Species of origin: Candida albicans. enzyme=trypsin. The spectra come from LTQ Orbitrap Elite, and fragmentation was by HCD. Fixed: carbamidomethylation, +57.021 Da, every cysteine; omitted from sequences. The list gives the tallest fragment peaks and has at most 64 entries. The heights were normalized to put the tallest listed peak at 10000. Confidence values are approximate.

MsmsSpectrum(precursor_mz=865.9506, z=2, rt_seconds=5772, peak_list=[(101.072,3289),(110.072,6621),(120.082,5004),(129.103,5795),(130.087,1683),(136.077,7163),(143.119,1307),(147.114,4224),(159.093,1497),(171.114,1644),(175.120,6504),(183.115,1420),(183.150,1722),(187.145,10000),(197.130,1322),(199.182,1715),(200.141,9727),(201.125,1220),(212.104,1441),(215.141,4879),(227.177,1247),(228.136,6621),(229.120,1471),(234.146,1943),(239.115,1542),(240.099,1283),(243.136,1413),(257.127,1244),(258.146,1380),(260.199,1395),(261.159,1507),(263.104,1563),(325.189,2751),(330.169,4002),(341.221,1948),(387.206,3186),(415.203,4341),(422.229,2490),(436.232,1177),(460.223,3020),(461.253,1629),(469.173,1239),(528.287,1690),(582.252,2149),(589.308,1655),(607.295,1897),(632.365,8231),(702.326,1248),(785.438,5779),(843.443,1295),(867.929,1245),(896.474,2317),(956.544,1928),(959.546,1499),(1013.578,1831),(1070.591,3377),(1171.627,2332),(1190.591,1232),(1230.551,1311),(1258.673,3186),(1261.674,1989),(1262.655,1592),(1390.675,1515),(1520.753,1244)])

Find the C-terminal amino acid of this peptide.
K, lysine.

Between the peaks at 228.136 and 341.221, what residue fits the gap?
The interval measures 113.085 and matches leucine or isoleucine (L/I), residue mass 113.084.

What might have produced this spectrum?
1. NILEANYQPVQWQK (prob. 0.99)

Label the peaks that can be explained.
y1 (147.114) | y3 (461.253) | y4 (589.308) | y6 (785.438) | y9 (1190.591) | y11 (1390.675) | b2 (228.136) | b3 (341.221) | y1-H2O (129.103) | y1-NH3 (130.087) | y2-NH3 (258.146) | y7-NH3 (896.474) | a2 (200.141) | int. QPV (325.189) | immonium Q (101.072) | immonium Y (136.077) | immonium W (159.093)

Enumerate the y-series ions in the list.
y1, y3, y4, y6, y9 and y11.

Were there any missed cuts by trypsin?
None were missed.